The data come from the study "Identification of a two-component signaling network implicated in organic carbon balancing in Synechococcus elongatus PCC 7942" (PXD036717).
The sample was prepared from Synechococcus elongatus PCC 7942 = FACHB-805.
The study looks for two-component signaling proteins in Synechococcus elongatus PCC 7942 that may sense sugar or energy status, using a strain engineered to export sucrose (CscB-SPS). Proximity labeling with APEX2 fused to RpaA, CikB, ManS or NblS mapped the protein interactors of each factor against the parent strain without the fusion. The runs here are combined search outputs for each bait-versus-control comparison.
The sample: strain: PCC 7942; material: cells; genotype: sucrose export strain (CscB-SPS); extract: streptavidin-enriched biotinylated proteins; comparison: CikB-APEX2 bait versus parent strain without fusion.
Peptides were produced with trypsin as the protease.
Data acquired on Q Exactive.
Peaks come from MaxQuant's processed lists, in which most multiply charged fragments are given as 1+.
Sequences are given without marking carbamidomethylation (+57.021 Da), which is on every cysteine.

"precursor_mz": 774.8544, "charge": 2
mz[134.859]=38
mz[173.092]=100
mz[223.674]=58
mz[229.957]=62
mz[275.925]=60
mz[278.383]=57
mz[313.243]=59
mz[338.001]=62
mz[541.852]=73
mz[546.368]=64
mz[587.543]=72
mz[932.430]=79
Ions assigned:
b2 173.092
y8 932.430
Top hit: TAVDETDIDDAIDR
P(correct): 0.60